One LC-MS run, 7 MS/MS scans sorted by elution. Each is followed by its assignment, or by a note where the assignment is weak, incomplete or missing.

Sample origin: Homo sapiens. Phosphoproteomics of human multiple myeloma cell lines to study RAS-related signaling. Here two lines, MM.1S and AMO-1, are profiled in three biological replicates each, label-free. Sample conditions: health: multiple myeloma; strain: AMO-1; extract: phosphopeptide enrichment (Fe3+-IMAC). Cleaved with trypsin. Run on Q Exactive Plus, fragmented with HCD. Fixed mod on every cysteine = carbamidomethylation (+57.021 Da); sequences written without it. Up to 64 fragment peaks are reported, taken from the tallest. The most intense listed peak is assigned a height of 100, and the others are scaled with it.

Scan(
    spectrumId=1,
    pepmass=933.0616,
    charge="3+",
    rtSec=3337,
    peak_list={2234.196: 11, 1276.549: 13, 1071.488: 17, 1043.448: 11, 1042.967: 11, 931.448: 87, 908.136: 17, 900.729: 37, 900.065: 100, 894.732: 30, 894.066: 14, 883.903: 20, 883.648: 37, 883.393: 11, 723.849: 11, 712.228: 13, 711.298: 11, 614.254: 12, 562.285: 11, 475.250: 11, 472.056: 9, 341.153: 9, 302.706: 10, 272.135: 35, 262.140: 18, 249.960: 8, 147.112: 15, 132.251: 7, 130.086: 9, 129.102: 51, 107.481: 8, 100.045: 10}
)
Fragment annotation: y1 +K = 147.11 | y2 +D = 262.14 | y5 +GGV = 475.25 | y6 +S = 562.29 | y10 = 931.45 | y23++ = 1042.97 | y24++ +G = 1071.49 | b2 +RD = 272.14 | b6 = 712.23 | y1-H2O = 129.10 | y1-NH3 = 130.09 | b3-H3PO4 = 341.15 | b6-H3PO4 = 614.25 | b7-H3PO4 = 711.30 | b28-H3PO4++ = 1276.55 | precursor-H3PO4+++ = 900.07
Peptide call: RDS(ph)SEGPPGSEGDGGGQSKPSNASGGVDK selected as M+1
Confidence: 0.70
Also possible: RDSS(ph)EGPPGSEGDGGGQSKPSNASGGVDK selected as M+1, 0.20
The fragments leave the site open.

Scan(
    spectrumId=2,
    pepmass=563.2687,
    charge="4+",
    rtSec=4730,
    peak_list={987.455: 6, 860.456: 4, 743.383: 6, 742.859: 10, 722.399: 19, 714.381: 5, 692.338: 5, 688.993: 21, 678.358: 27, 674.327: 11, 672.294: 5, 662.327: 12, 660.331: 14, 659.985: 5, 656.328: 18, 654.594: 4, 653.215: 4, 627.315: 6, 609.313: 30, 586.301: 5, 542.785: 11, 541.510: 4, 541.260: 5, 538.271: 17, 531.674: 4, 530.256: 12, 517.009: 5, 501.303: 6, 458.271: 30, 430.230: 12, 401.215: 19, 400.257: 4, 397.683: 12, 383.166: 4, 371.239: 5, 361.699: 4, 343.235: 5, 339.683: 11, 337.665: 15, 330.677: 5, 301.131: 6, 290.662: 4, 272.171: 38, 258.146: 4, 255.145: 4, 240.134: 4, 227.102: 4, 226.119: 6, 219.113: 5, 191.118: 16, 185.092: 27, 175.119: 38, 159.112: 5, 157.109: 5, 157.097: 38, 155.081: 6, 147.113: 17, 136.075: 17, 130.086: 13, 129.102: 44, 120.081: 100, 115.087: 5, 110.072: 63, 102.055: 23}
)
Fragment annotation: y1 +R = 175.12 | y3 +PE = 401.22 | y4 +H = 538.27 | y5 +A = 609.31 | y6 +I = 722.40 | y6++ = 361.70 | y7++ +H = 430.23 | y9++ +PQ = 542.79 | y10++ +S = 586.30 | y13++ +PSE = 742.86 | y17+++ = 659.99 | y18+++ +S = 688.99 | y19++++ +P = 541.26 | b2 +SP = 185.09 | b7++ = 383.17 | y1-H2O = 157.11 | b6-H2O++ = 290.66 | a2 = 157.10 | int SGL-H2O = 240.13 | int SGL = 258.15 | Imm-E = 102.06 | Imm-H = 110.07 | y19++++ iso1 = 541.51
Peptide call: SPSGLRS(ph)PSESPQHIAHPER selected as M+1
Confidence: 0.60
Also possible: SPS(ph)GLRSPSESPQHIAHPER selected as M+1, 0.25; S(ph)PSGLRSPSESPQHIAHPER selected as M+1, 0.05; SPSGLRSPS(ph)ESPQHIAHPER selected as M+1, 0.05
The fragments leave the site open.

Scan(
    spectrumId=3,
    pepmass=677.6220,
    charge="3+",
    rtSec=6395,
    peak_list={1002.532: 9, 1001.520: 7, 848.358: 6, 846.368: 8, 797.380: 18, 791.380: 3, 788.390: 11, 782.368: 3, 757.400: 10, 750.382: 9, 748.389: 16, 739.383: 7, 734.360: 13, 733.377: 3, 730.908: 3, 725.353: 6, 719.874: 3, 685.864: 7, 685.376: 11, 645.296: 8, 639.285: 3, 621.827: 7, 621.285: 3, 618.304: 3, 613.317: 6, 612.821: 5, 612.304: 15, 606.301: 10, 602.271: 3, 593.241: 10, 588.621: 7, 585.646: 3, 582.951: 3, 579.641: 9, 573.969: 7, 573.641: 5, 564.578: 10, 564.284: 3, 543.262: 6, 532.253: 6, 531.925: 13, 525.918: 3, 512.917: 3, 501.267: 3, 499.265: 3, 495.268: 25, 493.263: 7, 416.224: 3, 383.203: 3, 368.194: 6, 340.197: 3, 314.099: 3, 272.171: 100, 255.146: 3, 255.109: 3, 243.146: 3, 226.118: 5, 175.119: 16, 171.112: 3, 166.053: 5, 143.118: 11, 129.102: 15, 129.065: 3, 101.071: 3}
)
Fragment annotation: y1 +R = 175.12 | y2 +P = 272.17 | y5 +PGS(ph) = 593.24 | b2 +AG = 129.07 | b8 = 848.36 | y2-NH3 = 255.15 | y5-H3PO4 = 495.27 | y10-H3PO4++ = 543.26 | y13-H3PO4++ = 734.36 | y15-H3PO4++ = 846.37 | b5-H3PO4 = 368.19 | b8-H3PO4 = 750.38 | a2 = 101.07 | int PER = 383.20
Peptide call: AGLGS(ph)PERPPKTS(ph)PGS(ph)PR
Confidence: 0.80
Also possible: AGLGS(ph)PERPPKT(ph)SPGS(ph)PR, 0.10
The fragments leave the site open.

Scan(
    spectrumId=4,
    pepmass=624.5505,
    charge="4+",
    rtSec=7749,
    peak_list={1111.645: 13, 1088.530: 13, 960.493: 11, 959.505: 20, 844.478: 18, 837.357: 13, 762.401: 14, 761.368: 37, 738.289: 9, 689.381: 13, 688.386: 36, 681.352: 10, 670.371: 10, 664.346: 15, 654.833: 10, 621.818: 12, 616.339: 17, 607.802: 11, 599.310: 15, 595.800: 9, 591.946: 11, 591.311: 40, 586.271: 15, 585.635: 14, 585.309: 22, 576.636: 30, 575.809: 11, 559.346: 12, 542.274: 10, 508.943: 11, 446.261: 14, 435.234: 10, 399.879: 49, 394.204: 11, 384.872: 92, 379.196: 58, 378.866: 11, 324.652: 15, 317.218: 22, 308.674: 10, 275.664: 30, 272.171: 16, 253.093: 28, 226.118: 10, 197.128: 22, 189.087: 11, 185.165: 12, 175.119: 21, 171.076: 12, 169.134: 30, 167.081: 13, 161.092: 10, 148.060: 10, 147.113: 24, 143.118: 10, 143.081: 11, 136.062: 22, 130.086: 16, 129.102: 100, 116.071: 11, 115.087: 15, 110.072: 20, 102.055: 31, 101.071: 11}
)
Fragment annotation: y1 +K = 147.11 | y3 +GL = 317.22 | y4 +E = 446.26 | y5 +L = 559.35 | y6 +E = 688.39 | y8 +GV = 844.48 | y9 +D = 959.51 | y1-H2O = 129.10 | y1-NH3 = 130.09 | y6-H2O = 670.37 | b10-H3PO4++ = 542.27 | b12-H3PO4++ = 654.83 | Imm-Q = 101.07 | Imm-E = 102.06
Peptide call: KIKNENTEGS(ph)PQEDGVELEGLK selected as M+1
Confidence: 0.80
Also possible: KIKNENT(ph)EGSPQEDGVELEGLK selected as M+1, 0.10
The fragments leave the site open.

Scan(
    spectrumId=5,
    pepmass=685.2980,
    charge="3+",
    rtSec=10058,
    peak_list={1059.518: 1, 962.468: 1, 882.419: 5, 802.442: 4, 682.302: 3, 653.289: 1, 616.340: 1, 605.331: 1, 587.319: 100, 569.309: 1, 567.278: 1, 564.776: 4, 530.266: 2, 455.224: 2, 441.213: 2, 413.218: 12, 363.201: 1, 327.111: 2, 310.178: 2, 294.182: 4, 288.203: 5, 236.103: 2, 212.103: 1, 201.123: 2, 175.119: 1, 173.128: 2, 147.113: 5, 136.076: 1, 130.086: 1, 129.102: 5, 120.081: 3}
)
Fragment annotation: y1 +K = 147.11 | y2 +Y = 310.18 | y4 +EQ = 567.28 | y5 +D = 682.30 | y7 +SL = 882.42 | y1-H2O = 129.10 | y1-NH3 = 130.09 | b5-H3PO4 = 455.22 | Imm-Y = 136.08
Peptide call: TGS(ph)NISGASSDISLDEQYK selected as M+2
Confidence: 0.30
Also possible: TGSNISGAS(ph)SDISLDEQYK selected as M+2, 0.15; TGSNISGASS(ph)DISLDEQYK selected as M+2, 0.15; T(ph)GSNISGASSDISLDEQYK selected as M+2, 0.15
The fragments leave the site open.

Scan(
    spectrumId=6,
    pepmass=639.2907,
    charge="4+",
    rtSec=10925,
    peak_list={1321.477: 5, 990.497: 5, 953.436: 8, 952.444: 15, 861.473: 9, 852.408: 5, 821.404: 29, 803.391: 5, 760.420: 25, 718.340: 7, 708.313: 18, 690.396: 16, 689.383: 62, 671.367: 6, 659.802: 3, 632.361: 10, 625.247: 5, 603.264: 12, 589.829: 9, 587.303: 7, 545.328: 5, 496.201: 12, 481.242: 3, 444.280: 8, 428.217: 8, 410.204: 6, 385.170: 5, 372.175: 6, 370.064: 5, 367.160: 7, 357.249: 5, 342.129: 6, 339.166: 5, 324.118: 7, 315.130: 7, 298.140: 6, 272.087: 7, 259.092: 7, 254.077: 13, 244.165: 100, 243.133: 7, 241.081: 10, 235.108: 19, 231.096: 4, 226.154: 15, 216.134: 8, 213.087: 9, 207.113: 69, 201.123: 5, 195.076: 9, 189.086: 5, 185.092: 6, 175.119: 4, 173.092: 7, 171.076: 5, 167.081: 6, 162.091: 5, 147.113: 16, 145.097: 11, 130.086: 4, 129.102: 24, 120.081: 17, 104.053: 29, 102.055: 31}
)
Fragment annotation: y1 +K = 147.11 | y2 +P = 244.17 | y3 +I = 357.25 | y4 +S = 444.28 | y5 +T = 545.33 | y6 +S = 632.36 | y7 +G = 689.38 | y8 +A = 760.42 | y9 +T = 861.47 | b2 +SF = 235.11 | b6 = 708.31 | b7 +L = 821.40 | b8 +M = 952.44 | y1-H2O = 129.10 | y1-NH3 = 130.09 | y2-H2O = 226.15 | y7-H2O = 671.37 | b7-H2O = 803.39 | a2 = 207.11 | int TA-CO = 145.10 | int ST-H2O = 171.08 | int TA = 173.09 | int ST = 189.09 | int SI = 201.12 | int ET-H2O = 213.09 | int SK = 216.13 | int ET = 231.10 | int EE-H2O = 241.08 | int EL = 243.13 | int EE = 259.09 | int SS(ph)D = 370.06 | int EEL = 372.18 | Imm-E = 102.06 | Imm-M = 104.05 | Imm-F = 120.08
Peptide call: SFSKEELMSS(ph)DLEETAGSTSIPK selected as M+1
Confidence: 0.60
Also possible: SFSKEELMS(ph)SDLEETAGSTSIPK selected as M+1, 0.35
The fragments leave the site open.

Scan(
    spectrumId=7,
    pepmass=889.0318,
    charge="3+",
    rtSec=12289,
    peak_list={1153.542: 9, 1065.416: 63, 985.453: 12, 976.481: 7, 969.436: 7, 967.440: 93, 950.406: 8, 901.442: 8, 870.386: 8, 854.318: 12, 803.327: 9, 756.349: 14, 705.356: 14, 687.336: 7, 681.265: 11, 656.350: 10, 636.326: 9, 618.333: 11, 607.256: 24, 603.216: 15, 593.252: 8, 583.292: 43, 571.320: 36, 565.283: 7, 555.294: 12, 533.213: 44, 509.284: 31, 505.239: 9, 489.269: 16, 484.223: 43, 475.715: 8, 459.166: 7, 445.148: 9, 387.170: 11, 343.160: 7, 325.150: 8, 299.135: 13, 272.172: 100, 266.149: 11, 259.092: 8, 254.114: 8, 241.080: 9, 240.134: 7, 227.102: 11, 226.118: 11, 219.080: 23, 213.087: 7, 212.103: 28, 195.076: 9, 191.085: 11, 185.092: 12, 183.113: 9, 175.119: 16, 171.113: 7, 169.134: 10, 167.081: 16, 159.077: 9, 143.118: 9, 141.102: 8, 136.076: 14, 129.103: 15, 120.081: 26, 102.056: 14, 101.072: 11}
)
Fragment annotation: y1 +R = 175.12 | y2 +P = 272.17 | y5 +PAS(ph) = 607.26 | y7 +SC = 854.32 | y9 +PN = 1065.42 | y9++ = 533.21 | b2 +SM = 219.08 | b6 = 681.27 | y5-H3PO4 = 509.28 | y7-H3PO4 = 756.35 | y8-H3PO4 = 870.39 | y9-H3PO4 = 967.44 | y11-H3PO4 = 1153.54 | b4-H3PO4 = 387.17 | b5-H3PO4 = 484.22 | b6-H3PO4 = 583.29 | a2 = 191.09 | int TG = 159.08 | int PN = 212.10 | int PNS = 299.14 | int PNSC = 459.17
Peptide call: SMVS(ph)PVPS(ph)PTGTISVPNSCPAS(ph)PR
Confidence: 0.55
Also possible: SMVS(ph)PVPSPTGT(ph)ISVPNSCPAS(ph)PR, 0.20; SMVS(ph)PVPSPT(ph)GTISVPNSCPAS(ph)PR, 0.05
The fragments leave the site open.